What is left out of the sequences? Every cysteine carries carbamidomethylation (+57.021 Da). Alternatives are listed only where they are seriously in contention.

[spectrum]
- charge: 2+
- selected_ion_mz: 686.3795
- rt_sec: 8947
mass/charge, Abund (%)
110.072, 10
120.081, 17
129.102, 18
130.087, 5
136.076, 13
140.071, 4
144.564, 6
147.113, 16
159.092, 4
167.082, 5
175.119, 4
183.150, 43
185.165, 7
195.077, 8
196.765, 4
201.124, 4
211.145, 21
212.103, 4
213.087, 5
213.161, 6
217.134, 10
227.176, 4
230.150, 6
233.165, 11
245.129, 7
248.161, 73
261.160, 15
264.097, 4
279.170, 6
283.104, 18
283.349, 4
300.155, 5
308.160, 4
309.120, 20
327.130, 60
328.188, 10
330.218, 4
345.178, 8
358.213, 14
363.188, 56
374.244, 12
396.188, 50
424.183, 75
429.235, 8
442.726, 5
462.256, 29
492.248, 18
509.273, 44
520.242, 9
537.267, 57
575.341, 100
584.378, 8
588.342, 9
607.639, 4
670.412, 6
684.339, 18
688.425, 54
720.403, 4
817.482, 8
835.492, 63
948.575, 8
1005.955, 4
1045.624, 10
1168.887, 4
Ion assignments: 575.341 -> y5 | 424.183 -> b4 | 248.161 -> y2 | 835.492 -> y7 | 327.130 -> b3 | 537.267 -> b5 | 363.188 -> y3 | 688.425 -> y6 | 396.188 -> a4 | 509.273 -> a5 | 183.150 -> internal PL-CO | 462.256 -> y4 | 211.145 -> internal PL | 309.120 -> b3-H2O | 129.102 -> y1-H2O | 684.339 -> b6 | 120.081 -> Imm-F | 147.113 -> y1 | 261.160 -> internal LF | 358.213 -> internal PLF | 374.244 -> internal LFI | 233.165 -> internal LF-CO | 1045.624 -> y9 | 328.188 -> internal LVD | 520.242 -> b5-NH3 | 948.575 -> y8 | 429.235 -> internal LVDT | 817.482 -> y7-H2O | 345.178 -> y3-H2O | 584.378 -> internal PLFIL | 195.077 -> b2-H2O | 185.165 -> internal LV-CO | 230.150 -> y2-H2O | 670.412 -> y6-H2O | 213.161 -> internal LV | 130.087 -> y1-NH3 | 213.087 -> b2 | 227.176 -> internal IL | 212.103 -> internal NP
Best match: [Gln->pyro-Glu]-QTNPLFILVDTK, 99%
Molecular formula: C64H102N14O19; Share of listed intensity explained: 86%; Backbone bonds with an ion: 10 of 11; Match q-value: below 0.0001; Neutral mass: 1370.744 Da; Stretches of unproven order: Q1-T2

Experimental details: The sample is from Dicentrarchus labrax. The sample: material: liver; time: 85 days of feeding. The enzyme used for digestion was trypsin. Tandem mass spectra were obtained on Q Exactive.